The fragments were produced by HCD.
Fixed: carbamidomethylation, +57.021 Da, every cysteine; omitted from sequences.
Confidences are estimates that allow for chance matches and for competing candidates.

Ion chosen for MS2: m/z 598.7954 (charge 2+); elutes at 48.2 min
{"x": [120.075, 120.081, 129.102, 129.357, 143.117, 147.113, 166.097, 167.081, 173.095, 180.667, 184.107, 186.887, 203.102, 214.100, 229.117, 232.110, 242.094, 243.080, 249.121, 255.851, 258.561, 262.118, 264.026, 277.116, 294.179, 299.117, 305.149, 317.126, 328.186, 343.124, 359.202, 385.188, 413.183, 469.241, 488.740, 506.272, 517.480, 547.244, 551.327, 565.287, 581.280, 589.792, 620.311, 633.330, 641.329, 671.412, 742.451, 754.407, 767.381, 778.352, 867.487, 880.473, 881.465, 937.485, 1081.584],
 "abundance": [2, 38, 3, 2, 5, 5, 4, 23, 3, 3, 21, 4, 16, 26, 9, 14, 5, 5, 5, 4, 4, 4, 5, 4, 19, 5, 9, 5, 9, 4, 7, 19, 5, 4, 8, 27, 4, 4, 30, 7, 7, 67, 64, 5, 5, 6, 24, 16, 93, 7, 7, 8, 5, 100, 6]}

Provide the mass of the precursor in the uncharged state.
1195.576 Da [(m/z − 1.00728) × 2].

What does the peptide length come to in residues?
Residue count: 10.

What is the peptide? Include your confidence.
QMGLFNFRPS
Confidence: firm

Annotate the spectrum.
m/z 937.485: y8
m/z 767.381: y6
m/z 589.792: prec-H2O^2
m/z 620.311: y5
m/z 120.081: imm F
m/z 506.272: y4
m/z 203.102: y2
m/z 232.110: a2
m/z 488.740: b8-H2O^2
m/z 880.473: y7
m/z 565.287: FNFR internal
m/z 359.202: y3
m/z 242.094: b2-H2O
m/z 299.117: b3-H2O
m/z 413.183: b4-NH3
m/z 317.126: b3
m/z 243.080: b2-NH3
m/z 262.118: FN internal
m/z 469.241: y8^2

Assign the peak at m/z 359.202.
The ion at m/z 359.202 is y3, corresponding to the last 3 residues (RPS), charge 1+.